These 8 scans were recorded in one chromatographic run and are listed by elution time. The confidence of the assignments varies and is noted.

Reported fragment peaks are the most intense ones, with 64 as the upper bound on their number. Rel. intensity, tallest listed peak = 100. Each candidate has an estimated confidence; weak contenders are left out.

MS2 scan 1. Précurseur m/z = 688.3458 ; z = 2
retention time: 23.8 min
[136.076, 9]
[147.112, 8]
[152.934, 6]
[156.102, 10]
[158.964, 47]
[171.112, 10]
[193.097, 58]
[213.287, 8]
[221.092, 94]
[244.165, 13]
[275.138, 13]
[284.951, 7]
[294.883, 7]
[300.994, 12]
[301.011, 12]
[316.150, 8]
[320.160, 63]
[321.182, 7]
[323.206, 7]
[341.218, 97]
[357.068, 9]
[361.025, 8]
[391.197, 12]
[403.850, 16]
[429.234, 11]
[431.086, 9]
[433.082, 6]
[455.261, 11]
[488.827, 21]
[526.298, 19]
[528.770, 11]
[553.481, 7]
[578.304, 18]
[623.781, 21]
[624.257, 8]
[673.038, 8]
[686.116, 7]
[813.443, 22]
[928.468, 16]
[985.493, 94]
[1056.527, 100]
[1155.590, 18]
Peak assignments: 136.076: immonium Y | 147.112: y1 | 171.112: int VA | 193.097: a2 | 221.092: b2 | 244.165: y2 | 320.160: b3 | 323.206: y3-H2O | 341.218: y3 | 391.197: b4 | 455.261: y4 | 526.298: y5 | 528.770: y10(2+) | 578.304: y11(2+) | 813.443: y7 | 928.468: y8 | 985.493: y9 | 1056.527: y10 | 1155.590: y11
Sequences that fit: {"GYVAGDSK[+72.0211]ANPPK": "90%"}
Calculated monoisotopic mass: 1374.6779 Da
Matched intensity: 72%
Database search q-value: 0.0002

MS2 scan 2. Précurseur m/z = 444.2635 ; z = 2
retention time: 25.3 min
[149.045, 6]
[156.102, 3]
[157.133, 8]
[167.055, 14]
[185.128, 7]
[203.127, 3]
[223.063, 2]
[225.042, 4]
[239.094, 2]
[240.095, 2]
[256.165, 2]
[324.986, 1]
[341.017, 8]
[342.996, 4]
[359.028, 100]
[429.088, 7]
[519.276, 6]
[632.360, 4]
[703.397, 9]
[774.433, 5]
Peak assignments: 157.133: a2 | 185.128: b2 | 256.165: b3 | 519.276: y4 | 632.360: y5 | 703.397: y6 | 774.433: y7
Sequences that fit: {"LAALGK[+72.0211]DK": "85%", "something unlisted": "15%"}
Calculated monoisotopic mass: 886.5124 Da
Matched intensity: 21%
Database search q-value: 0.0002

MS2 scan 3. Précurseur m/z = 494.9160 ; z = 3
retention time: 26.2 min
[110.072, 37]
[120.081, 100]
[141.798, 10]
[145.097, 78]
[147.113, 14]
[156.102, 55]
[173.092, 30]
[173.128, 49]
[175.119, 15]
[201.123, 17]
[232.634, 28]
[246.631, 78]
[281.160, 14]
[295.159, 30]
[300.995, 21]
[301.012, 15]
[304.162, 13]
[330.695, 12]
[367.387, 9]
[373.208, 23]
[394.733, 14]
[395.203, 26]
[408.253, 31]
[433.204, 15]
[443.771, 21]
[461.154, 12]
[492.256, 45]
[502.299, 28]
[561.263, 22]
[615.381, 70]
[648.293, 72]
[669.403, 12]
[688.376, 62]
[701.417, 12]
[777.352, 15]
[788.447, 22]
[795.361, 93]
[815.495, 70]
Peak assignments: 110.072: immonium H | 120.081: immonium F | 175.119: y1 | 246.631: b4(2+) | 295.159: b5(2+) | 304.162: y2 | 395.203: b3 | 433.204: y3 | 492.256: b4 | 561.263: y4 | 648.293: y5 | 688.376: b6 | 777.352: y6-H2O | 795.361: y6
Sequences that fit: {"HK[+72.0211]GPPVFSQEER": "90%"}
Calculated monoisotopic mass: 1481.7263 Da
Matched intensity: 48%
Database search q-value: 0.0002

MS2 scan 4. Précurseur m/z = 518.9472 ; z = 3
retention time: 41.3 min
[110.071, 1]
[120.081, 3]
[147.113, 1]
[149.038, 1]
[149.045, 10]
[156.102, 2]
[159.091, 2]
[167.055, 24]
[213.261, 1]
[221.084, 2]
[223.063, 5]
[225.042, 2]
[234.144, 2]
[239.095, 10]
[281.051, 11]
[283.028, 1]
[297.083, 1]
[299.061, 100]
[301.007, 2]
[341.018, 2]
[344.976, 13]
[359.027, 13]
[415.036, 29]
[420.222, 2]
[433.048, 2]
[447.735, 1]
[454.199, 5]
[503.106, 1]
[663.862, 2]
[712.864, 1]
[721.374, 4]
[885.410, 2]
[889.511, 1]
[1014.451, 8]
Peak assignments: 110.071: immonium H | 147.113: y1 | 159.091: immonium W | 234.144: y2 | 420.222: y3 | 447.735: b7(2+) | 663.862: y10(2+) | 712.864: y11-NH3(2+) | 721.374: y11(2+)
Sequences that fit: {"IDTHLNK[+72.0211]QLWSK": "40%", "something unlisted": "60%"}

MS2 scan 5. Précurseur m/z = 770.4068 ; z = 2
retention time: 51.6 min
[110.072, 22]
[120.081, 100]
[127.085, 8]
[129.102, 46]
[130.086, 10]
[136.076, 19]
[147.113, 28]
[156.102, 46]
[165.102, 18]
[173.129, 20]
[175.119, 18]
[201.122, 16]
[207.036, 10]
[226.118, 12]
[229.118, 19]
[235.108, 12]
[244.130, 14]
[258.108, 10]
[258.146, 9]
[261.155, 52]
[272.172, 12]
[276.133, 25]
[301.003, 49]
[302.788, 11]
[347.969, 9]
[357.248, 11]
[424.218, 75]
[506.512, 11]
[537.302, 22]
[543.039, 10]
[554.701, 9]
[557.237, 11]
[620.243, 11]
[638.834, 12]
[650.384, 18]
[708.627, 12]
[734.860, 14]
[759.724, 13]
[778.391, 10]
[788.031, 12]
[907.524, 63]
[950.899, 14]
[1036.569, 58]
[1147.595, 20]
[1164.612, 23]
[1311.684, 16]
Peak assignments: 120.081: immonium F | 129.102: y1-H2O | 130.086: y1-NH3 | 136.076: immonium Y | 147.113: y1 | 201.122: a2 | 229.118: b2 | 244.130: y2-NH3 | 258.108: int QE | 258.146: int GK[+72.0211] | 261.155: y2 | 276.133: int FQ | 424.218: y3 | 537.302: y4 | 650.384: y5 | 907.524: y7 | 1036.569: y8 | 1147.595: y9-NH3 | 1311.684: y10
Sequences that fit: {"LDFQEGK[+72.0211]IIYNK": "90%"}
Calculated monoisotopic mass: 1538.7981 Da
Matched intensity: 60%
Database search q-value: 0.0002

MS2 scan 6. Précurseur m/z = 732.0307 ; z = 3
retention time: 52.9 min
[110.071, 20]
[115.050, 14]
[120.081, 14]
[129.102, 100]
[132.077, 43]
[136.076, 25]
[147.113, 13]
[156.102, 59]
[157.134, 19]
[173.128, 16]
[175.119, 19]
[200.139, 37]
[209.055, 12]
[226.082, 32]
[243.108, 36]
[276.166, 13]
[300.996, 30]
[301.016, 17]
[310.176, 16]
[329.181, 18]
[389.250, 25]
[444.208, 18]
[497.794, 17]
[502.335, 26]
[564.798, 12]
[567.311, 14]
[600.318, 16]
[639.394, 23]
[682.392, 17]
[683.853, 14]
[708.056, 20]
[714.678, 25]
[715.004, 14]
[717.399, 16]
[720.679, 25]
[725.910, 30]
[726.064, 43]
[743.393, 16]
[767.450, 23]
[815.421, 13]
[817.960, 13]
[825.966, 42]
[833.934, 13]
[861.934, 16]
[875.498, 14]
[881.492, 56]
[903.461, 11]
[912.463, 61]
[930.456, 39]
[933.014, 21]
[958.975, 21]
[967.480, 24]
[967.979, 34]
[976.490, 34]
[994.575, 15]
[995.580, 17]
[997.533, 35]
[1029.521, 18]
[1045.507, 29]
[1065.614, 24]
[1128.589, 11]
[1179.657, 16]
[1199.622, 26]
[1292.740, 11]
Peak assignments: 110.071: immonium H | 120.081: immonium F | 129.102: y1-H2O | 136.076: immonium Y | 147.113: y1 | 226.082: b2-NH3 | 243.108: b2 | 310.176: y2 | 329.181: int TNI | 567.311: y5 | 683.853: y11(2+) | 815.421: y7 | 861.934: y14(2+) | 903.461: y15-H2O(2+) | 912.463: y15(2+) | 930.456: y8 | 967.480: y16-H2O(2+) | 967.979: y16-NH3(2+) | 976.490: y16(2+) | 1029.521: y9
Sequences that fit: {"NQQTNIEHK[+72.0211]VDTFASVYK": "90%"}
Calculated monoisotopic mass: 2193.0702 Da
Matched intensity: 35%
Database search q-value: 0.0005

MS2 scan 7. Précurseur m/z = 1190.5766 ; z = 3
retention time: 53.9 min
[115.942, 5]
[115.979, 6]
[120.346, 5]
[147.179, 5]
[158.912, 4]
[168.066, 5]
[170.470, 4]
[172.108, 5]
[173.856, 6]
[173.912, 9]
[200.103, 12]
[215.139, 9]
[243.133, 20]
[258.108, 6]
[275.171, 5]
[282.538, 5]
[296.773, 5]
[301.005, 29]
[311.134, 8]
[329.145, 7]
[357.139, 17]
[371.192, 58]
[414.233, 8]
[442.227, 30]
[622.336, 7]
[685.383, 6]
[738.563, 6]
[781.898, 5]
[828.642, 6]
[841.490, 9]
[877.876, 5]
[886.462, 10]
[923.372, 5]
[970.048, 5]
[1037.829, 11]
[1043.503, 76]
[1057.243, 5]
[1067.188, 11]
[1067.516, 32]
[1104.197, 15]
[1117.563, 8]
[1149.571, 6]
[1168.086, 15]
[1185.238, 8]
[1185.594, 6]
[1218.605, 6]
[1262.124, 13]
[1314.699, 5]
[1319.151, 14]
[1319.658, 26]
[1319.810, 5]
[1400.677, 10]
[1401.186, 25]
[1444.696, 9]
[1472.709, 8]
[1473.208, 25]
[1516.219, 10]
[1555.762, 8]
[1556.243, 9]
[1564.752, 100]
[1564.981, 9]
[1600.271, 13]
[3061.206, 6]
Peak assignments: 172.108: int QA-CO | 200.103: int QA | 215.139: a2 | 243.133: b2 | 258.108: int EQ | 275.171: y3 | 311.134: int EQA-H2O | 329.145: int EQA | 371.192: b3 | 414.233: a4 | 442.227: b4 | 622.336: y11(2+) | 685.383: y7 | 841.490: y8 | 886.462: y16(2+) | 1067.188: y30(3+) | 1067.516: y30(3+) M+1 | 1117.563: y20(2+) | 1168.086: y21(2+) | 1218.605: y22(2+) | 1262.124: y23(2+) | 1314.699: y12 | 1319.151: y24(2+) | 1319.658: y24(2+) M+1 | 1400.677: y25(2+) | 1401.186: y25(2+) M+1 | 1472.709: y27(2+) | 1473.208: y27(2+) M+1 | 1516.219: y28(2+) | 1555.762: y29-H2O(2+) | 1556.243: b28(2+) | 1564.752: y29(2+) | 1600.271: y30(2+)
Sequences that fit: {"IEQAPSGSYNSTTSEFVSQELAK[+72.0211]SDRPELAGAK": "75%", "something unlisted": "25%"}

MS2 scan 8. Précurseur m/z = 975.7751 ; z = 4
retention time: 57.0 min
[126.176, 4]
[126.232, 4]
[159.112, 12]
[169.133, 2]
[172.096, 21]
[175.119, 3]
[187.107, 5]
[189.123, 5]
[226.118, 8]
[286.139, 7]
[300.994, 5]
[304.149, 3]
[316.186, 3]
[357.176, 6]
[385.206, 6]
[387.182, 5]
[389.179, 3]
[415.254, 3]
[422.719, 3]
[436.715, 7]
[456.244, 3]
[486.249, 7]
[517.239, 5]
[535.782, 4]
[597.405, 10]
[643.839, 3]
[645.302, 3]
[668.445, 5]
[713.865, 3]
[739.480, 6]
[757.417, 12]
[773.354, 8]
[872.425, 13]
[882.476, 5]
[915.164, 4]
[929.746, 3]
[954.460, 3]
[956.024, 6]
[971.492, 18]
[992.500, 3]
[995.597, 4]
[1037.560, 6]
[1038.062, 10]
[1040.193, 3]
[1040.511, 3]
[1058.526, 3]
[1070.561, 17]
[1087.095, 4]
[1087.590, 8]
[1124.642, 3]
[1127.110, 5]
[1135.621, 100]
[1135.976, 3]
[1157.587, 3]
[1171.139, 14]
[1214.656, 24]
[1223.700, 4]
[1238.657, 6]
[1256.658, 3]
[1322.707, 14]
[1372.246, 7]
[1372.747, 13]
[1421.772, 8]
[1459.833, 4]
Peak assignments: 159.112: a2 | 175.119: y1 | 187.107: b2 | 226.118: int PQ | 357.176: int VEQ | 389.179: int PQY | 456.244: int VVEQ | 517.239: int PQYQ | 597.405: y5 | 645.302: int PQYQQ | 668.445: y6 | 739.480: y7 | 757.417: y20(3+) | 773.354: int PQYQQQ | 956.024: y17(2+) | 995.597: y9 | 1037.560: y18(2+) | 1038.062: y18(2+) M+1 | 1040.511: b9-H2O | 1058.526: b9 | 1087.095: y19(2+) | 1087.590: y19(2+) M+1 | 1124.642: y10 | 1127.110: y20-NH3(2+) | 1135.621: y20(2+) | 1157.587: b10 | 1171.139: y21(2+) | 1214.656: y22(2+) | 1223.700: y11 | 1238.657: b11-H2O | 1256.658: b11 | 1459.833: y13
Sequences that fit: {"SVPQYQQQVVVK[+86.0368]SAPVYSQVHHVVEQQAAPVLLR with an M+2 precursor": "85%", "something unlisted": "15%"}
Calculated monoisotopic mass: 3897.0901 Da
Matched intensity: 59%
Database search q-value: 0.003

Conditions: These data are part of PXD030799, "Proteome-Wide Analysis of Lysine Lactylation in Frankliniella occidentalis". The sample material stems from Frankliniella sp. BIOUG14947-G11. Recorded for this sample: material: whole insect; extract: anti-lactyllysine immunoaffinity enrichment. The digest was prepared with trypsin. Measured on Q Exactive HF (HCD).